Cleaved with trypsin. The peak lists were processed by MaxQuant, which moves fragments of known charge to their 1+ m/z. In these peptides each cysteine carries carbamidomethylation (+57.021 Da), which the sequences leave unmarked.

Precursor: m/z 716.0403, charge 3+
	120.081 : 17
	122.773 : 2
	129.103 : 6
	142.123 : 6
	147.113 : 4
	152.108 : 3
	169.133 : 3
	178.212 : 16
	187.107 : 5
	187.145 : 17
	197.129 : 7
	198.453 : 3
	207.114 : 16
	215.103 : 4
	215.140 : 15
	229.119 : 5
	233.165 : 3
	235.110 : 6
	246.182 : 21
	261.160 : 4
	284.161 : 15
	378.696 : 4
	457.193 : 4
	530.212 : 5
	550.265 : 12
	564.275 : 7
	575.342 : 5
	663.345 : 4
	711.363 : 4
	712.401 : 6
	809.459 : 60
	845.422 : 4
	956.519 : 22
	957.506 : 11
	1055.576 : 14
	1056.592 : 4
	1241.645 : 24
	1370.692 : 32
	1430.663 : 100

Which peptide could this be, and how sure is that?
LTSFLDVEDAVFPHLTDVK - 99%

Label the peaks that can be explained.
147.11 y1
246.18 y2
575.34 y5
712.40 y6
809.46 y7
956.52 y8
1055.58 y9
1241.65 y11
1370.69 y12
215.14 b2
129.10 y1-H2O
197.13 b2-H2O
284.16 b3-H2O
187.15 a2
187.11 internal DV-CO
207.11 internal SF-CO
215.10 internal DV
229.12 internal LD
233.17 internal FL-CO
235.11 internal SF
261.16 internal FL
564.28 internal PHLTD
663.35 internal PHLTDV
120.08 imm(F)

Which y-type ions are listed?
y1, y2, y5, y6, y7, y8, y9, y11 and y12.

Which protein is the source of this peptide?
Leucine-rich repeat-containing protein 47-like (LOC113495731, A0A7E5VQ37, Trichoplusia ni), residues 145 to 163.

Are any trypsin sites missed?
None present.

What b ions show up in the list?
b2.